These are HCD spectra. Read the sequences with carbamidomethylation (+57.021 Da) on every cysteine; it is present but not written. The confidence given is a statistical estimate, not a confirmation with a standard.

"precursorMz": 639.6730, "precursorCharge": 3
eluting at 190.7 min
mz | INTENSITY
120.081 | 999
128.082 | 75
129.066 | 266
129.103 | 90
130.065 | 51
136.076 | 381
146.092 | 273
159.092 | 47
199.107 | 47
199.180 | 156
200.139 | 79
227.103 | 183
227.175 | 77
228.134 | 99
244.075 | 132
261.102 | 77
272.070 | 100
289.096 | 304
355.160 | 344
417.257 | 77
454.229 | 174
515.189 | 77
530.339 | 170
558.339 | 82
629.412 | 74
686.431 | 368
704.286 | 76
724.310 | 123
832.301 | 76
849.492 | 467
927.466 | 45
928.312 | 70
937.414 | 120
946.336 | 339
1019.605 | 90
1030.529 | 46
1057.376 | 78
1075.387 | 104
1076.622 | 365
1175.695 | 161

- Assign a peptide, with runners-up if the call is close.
  QCPEQVVGGIYGVLNRK
Confidence: 0.99

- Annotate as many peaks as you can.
  129.103 y1-H2O | 136.076 Y immonium | 199.107 internal PE-CO | 200.139 internal QV-CO | 227.103 internal PE | 228.134 internal QV | 261.102 a2 | 272.070 b2-NH3 | 289.096 b2 | 355.160 internal PEQ | 417.257 y3 | 454.229 internal PEQV | 515.189 b4 | 530.339 y4 | 629.412 y5 | 686.431 y6 | 724.310 b6-H2O | 849.492 y7 | 937.414 b9-H2O | 1019.605 y9 | 1076.622 y10 | 1175.695 y11

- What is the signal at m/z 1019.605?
  The identity of the m/z 1019.605 peak is y9: the last 9 residues (GIYGVLNRK), charge 1+.